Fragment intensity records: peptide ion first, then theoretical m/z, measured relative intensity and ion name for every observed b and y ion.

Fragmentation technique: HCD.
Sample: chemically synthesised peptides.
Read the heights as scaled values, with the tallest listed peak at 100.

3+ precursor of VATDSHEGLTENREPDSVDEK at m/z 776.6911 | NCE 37
<pre>
* Mz:147.113, intensity:81, id:y_1
* Mz:171.113, intensity:73, id:b_2
* Mz:276.155, intensity:100, id:y_2
* Mz:391.182, intensity:57, id:y_3
* Mz:490.251, intensity:21, id:y_4
* Mz:577.283, intensity:31, id:y_5
* Mz:611.278, intensity:12, id:b_6
* Mz:740.321, intensity:30, id:b_7
* Mz:770.355, intensity:13, id:b_14^2+
* Mz:789.362, intensity:22, id:y_7
* Mz:794.876, intensity:21, id:y_14^2+
* Mz:797.342, intensity:11, id:b_8
* Mz:859.397, intensity:37, id:y_15^2+
* Mz:876.395, intensity:11, id:b_16^2+
* Mz:919.911, intensity:14, id:b_17^2+
* Mz:927.927, intensity:13, id:y_16^2+
* Mz:1026.959, intensity:16, id:b_19^2+
</pre>

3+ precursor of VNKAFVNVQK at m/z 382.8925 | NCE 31
<pre>
* Mz:147.113, intensity:41, id:y_1
* Mz:187.624, intensity:1, id:y_3^2+
* Mz:214.119, intensity:54, id:b_2
* Mz:275.171, intensity:61, id:y_2
* Mz:280.663, intensity:1, id:b_5^2+
* Mz:342.214, intensity:10, id:b_3
* Mz:374.240, intensity:47, id:y_3
* Mz:413.251, intensity:31, id:b_4
* Mz:467.279, intensity:20, id:y_8^2+
* Mz:488.283, intensity:100, id:y_4
* Mz:524.301, intensity:7, id:y_9^2+
* Mz:560.319, intensity:52, id:b_5
* Mz:587.351, intensity:38, id:y_5
* Mz:659.388, intensity:11, id:b_6
* Mz:734.420, intensity:57, id:y_6
* Mz:773.430, intensity:9, id:b_7
* Mz:805.457, intensity:78, id:y_7
* Mz:933.552, intensity:1, id:y_8
</pre>

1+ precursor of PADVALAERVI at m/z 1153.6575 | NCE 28
<pre>
* Mz:284.124, intensity:5, id:b_3
* Mz:383.193, intensity:3, id:b_4
* Mz:387.271, intensity:17, id:y_3
* Mz:454.230, intensity:10, id:b_5
* Mz:516.314, intensity:2, id:y_4
* Mz:567.314, intensity:7, id:b_6
* Mz:587.351, intensity:4, id:y_5
* Mz:638.351, intensity:8, id:b_7
* Mz:700.435, intensity:3, id:y_6
* Mz:767.393, intensity:5, id:b_8
* Mz:771.472, intensity:4, id:y_7
* Mz:870.541, intensity:100, id:y_8
* Mz:923.495, intensity:20, id:b_9
* Mz:985.568, intensity:8, id:y_9
* Mz:1022.563, intensity:15, id:b_10
</pre>

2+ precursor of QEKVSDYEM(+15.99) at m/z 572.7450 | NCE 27
<pre>
* Mz:166.053, intensity:100, id:y_1
* Mz:258.108, intensity:4, id:b_2
* Mz:295.096, intensity:17, id:y_2
* Mz:344.169, intensity:1, id:b_6^2+
* Mz:386.203, intensity:2, id:b_3
* Mz:425.701, intensity:1, id:b_7^2+
* Mz:458.159, intensity:8, id:y_3
* Mz:485.272, intensity:5, id:b_4
* Mz:490.222, intensity:3, id:b_8^2+
* Mz:572.304, intensity:4, id:b_5
* Mz:660.218, intensity:4, id:y_5
* Mz:687.331, intensity:5, id:b_6
* Mz:759.287, intensity:2, id:y_6
* Mz:850.394, intensity:6, id:b_7
* Mz:887.382, intensity:7, id:y_7
* Mz:979.437, intensity:13, id:b_8
* Mz:1016.424, intensity:2, id:y_8
</pre>

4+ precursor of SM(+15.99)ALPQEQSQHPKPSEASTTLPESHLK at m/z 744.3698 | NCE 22
<pre>
* Mz:147.113, intensity:2, id:y_1
* Mz:205.115, intensity:7, id:y_5^3+
* Mz:235.075, intensity:15, id:b_2
* Mz:306.112, intensity:33, id:b_3
* Mz:355.695, intensity:15, id:y_6^2+
* Mz:412.237, intensity:3, id:y_7^2+
* Mz:419.196, intensity:30, id:b_4
* Mz:462.761, intensity:1, id:y_8^2+
* Mz:513.285, intensity:1, id:y_9^2+
* Mz:556.801, intensity:1, id:y_10^2+
* Mz:592.320, intensity:3, id:y_11^2+
* Mz:620.327, intensity:1, id:y_17^3+
* Mz:644.307, intensity:1, id:b_6
* Mz:650.639, intensity:2, id:b_18^3+
* Mz:684.321, intensity:3, id:b_19^3+
* Mz:710.383, intensity:45, id:y_6
* Mz:718.004, intensity:8, id:b_20^3+
* Mz:739.856, intensity:6, id:b_13^2+
* Mz:748.883, intensity:1, id:y_14^2+
* Mz:755.699, intensity:3, id:b_21^3+
* Mz:820.410, intensity:2, id:y_22^3+
* Mz:823.467, intensity:5, id:y_7
* Mz:852.761, intensity:100, id:y_23^3+
* Mz:890.456, intensity:6, id:y_24^3+
* Mz:914.135, intensity:17, id:y_25^3+
* Mz:975.455, intensity:2, id:b_18^2+
* Mz:1076.502, intensity:5, id:b_20^2+
* Mz:1133.044, intensity:3, id:b_21^2+
</pre>